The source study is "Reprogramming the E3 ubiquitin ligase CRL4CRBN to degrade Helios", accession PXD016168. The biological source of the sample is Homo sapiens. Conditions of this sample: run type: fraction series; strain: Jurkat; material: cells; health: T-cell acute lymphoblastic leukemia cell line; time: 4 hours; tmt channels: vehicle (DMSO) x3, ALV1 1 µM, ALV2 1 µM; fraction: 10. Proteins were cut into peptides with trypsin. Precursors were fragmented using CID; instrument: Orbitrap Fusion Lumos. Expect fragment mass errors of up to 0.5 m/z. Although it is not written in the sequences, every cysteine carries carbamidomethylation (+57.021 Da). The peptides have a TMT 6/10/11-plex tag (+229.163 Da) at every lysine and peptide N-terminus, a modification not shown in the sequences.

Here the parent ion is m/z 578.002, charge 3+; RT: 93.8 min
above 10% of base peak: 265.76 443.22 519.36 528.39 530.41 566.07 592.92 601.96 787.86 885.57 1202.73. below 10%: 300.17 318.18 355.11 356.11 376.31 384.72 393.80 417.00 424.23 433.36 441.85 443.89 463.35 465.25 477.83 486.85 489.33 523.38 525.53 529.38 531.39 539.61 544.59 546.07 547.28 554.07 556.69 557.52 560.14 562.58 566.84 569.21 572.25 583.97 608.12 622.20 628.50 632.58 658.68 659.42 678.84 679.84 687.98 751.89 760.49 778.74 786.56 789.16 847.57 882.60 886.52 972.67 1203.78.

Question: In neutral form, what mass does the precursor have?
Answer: 1730.984 Da, obtained as 3 × (m/z − 1.00728).

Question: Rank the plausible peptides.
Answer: LGDISAVSTEPGK, very strong

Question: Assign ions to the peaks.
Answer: 265.76 y3++ | 376.31 y1 | 433.36 y2 | 443.22 b7++ | 477.83 b8-H2O++ | 486.85 b8++ | 528.39 b9-H2O++ | 530.41 y3 | 531.39 y3 M+1 | 592.92 b10-H2O++ | 601.96 b10++ | 659.42 y4 | 678.84 b12++ | 786.56 b6 | 847.57 y6 | 885.57 b7 | 886.52 b7 M+1 | 972.67 b8 | 1202.73 b10 | 1203.78 b10 M+1

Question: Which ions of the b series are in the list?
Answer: b6, b7, b8, b10 and b12.